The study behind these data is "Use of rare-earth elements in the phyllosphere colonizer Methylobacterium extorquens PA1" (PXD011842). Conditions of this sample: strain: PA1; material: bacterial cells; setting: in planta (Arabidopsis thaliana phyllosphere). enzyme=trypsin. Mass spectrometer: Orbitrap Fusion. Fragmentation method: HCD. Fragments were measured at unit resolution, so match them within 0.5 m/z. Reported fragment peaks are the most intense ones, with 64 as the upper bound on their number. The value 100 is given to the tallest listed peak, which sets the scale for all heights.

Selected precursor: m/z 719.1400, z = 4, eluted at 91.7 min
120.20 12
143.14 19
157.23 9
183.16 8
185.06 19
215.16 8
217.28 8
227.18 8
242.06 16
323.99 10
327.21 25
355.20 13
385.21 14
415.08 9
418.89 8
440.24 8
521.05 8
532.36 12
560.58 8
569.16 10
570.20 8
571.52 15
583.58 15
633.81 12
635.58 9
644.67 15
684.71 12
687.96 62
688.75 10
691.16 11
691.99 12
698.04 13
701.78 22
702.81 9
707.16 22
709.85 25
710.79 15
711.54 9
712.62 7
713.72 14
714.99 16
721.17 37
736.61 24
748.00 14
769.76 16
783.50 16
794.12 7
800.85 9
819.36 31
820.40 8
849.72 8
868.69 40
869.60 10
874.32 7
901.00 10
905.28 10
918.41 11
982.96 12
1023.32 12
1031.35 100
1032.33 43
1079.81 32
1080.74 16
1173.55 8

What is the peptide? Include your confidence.
1) LAGILTFPPEVVAALDEHC[Carbamidomethyl]AVERLPR, 99%

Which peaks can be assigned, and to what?
385.21: y3
633.81: y10++
748.00: y12++
783.50: y13++
819.36: y14++
868.69: y15++
918.41: y16++
982.96: y17++
1031.35: y18++
687.96: y18+++
1079.81: y19++
185.06: b2
242.06: b3
355.20: b4
440.24: a5
157.23: a2 or y1-H2O
569.16: b6 or y9++
120.20: F immonium